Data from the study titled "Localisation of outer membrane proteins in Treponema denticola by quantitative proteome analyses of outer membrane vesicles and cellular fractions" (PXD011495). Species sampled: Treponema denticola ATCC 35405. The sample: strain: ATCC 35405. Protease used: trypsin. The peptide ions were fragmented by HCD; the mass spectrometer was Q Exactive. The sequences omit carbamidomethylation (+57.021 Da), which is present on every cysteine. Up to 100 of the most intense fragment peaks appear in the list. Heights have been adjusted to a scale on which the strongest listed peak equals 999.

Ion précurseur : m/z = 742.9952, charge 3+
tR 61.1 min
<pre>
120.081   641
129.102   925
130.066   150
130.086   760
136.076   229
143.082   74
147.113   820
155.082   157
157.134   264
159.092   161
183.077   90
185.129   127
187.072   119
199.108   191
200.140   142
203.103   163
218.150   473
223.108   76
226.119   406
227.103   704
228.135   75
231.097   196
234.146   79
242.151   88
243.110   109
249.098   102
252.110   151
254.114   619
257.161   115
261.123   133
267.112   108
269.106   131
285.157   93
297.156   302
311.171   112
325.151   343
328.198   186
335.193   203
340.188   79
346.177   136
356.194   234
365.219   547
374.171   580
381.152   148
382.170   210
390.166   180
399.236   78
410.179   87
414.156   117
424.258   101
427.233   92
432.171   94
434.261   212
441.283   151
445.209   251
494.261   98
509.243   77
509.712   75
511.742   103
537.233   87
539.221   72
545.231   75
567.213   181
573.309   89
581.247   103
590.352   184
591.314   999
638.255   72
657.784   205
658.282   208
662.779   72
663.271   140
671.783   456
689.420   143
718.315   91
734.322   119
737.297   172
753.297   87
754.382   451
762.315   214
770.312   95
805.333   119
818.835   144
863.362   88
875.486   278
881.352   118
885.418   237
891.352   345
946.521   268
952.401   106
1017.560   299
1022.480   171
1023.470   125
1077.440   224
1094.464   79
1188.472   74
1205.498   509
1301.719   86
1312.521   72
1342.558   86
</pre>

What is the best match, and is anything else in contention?
[-17.0265]-QAAAGENHEWQHMYPEFAK (0.99)

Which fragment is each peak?
y_5 591.314
y_1-H2O 129.102
y_1 147.113
y_1-NH3 130.086
int(PE) 227.103
immonium F 120.081
b_3 254.114
int(PEF) 374.171
y_3 365.219
b_11 1205.498
y_2 218.150
b_12++ 671.783
y_6 754.382
a_3 226.119
b_9 891.352
b_4 325.151
a_4 297.156
int(PEFA) 445.209
y_7 885.418
immonium Y 136.076
b_10 1077.440
b_8 762.315
b_5 382.170
int(PE-CO) 199.108
int(YPE) 390.166
b_13++ 737.297
y_8 1022.480
immonium W 159.092
a_2 155.082
int(NH) 252.110
int(ENH) 381.152
b_14++ 818.835
y_2-H2O 200.140
b_12-NH3++ 663.271
int(YP) 261.123
int(HM) 269.106
a_8 734.322
int(GE) 187.072
int(HEWQ) 581.247
y_8++ 511.742
y_4 494.261
int(HMY) 432.171
b_2 183.077
y_5-H2O 573.309
a_9 863.362
int(YPEF) 537.233
b_12 1342.558
b_11-NH3 1188.472
int(AA) 143.082
b_10++ 539.221
b_12-H2O++ 662.779

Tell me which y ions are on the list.
y1, y2, y3, y4, y5, y6, y7 and y8.

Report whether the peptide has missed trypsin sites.
None.

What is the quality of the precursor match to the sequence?
The mass error is +2.2 ppm, as the calculated m/z is 742.9936.